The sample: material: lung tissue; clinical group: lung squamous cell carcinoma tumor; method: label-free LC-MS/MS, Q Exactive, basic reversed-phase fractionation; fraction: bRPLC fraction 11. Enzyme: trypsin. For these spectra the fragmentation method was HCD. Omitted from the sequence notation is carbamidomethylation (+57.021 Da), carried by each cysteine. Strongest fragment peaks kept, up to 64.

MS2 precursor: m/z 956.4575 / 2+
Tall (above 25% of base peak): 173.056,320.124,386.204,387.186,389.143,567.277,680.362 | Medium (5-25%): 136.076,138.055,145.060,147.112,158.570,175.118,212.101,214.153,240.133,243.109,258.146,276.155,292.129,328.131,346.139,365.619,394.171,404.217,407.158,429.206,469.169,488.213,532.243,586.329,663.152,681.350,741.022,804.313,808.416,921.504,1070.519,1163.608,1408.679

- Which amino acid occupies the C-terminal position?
  K, that is, lysine.

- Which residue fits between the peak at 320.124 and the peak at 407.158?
  Observed 87.034, residue mass 87.032, matched to serine (S).

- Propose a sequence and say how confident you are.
  [+43.0058]-EFSVNENQLQLYQEK (99%)

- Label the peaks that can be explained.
  136.076 is imm(Y), 145.060 is a1, 147.112 is y1, 173.056 is b1, 243.109 is int NQ, 258.146 is y2-H2O, 276.155 is y2, 292.129 is a2, 320.124 is b2, 386.204 is y3-H2O, 387.186 is y3-NH3, 389.143 is b3-H2O, 404.217 is y3, 407.158 is b3, 488.213 is b4-H2O, 567.277 is y4, 680.362 is y5, 808.416 is y6, 921.504 is y7, 1163.608 is y9

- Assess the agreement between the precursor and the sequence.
  m/z (calc) = 956.4578; error = -0.3 ppm.